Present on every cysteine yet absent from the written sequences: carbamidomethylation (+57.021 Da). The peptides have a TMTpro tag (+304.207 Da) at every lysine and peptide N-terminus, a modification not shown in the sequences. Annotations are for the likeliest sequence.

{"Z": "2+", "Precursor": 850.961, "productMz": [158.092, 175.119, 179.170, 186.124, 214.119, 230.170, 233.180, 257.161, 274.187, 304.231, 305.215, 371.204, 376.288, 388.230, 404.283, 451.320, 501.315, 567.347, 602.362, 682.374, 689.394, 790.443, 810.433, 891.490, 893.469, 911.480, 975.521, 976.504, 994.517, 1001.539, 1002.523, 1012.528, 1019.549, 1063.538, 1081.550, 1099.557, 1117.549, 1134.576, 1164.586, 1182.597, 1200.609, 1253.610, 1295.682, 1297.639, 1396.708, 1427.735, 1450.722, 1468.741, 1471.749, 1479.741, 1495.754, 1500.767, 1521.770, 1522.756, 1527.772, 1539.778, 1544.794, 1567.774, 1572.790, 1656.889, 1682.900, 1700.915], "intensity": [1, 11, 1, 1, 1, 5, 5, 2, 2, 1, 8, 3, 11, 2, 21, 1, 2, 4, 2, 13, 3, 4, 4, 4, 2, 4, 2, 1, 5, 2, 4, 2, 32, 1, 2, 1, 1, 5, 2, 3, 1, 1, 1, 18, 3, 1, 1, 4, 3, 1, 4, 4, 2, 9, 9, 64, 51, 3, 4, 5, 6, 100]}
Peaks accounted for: [(175.119, "y1 +R"), (274.187, "y2 +V"), (388.230, "y3 +N"), (501.315, "y4 +L"), (602.362, "y5 +T"), (689.394, "y6 +S"), (790.443, "y7 +T"), (891.490, "y8 +T"), (1019.549, "y9 +Q"), (1134.576, "y10 +D"), (1297.639, "y11 +Y"), (404.283, "b1 +V"), (567.347, "b2 +Y"), (682.374, "b3 +D"), (810.433, "b4 +Q"), (911.480, "b5 +T"), (1012.528, "b6 +T"), (1099.557, "b7 +S"), (1200.609, "b8 +T"), (1427.735, "b10 +LN"), (158.092, "y1-NH3"), (257.161, "y2-NH3"), (371.204, "y3-NH3"), (1001.539, "y9-H2O"), (1002.523, "y9-NH3"), (1117.549, "y10-NH3"), (893.469, "b5-H2O"), (994.517, "b6-H2O"), (1081.550, "b7-H2O"), (1182.597, "b8-H2O"), (1295.682, "b9-H2O"), (376.288, "a1"), (1700.915, "p"), (305.215, "cleaved tag")]
Assignment: VYDQTTSTLNVR (confidence 99%)
Monoisotopic mass: 1699.9066 Da
Explained intensity: 59%
Cleavages seen: 11 of 11
Source protein: Collagen alpha-1(XII) chain (COL12A1, A0A9F2NBY7)
Protein positions: 1857-1868
Measured neutral mass: 1699.907 Da
Residues whose order the peaks leave open: none

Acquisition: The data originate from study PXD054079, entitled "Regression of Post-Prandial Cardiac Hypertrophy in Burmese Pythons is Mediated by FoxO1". The origin of the sample is Python bivittatus. Conditions of this sample: material: heart ventricle tissue; mixed: pooled feeding timepoints (TMT multiplex). Enzymatic digestion was performed using trypsin. Data were collected on Q Exactive HF-X. Peaks come from MaxQuant's processed lists, in which most multiply charged fragments are given as 1+.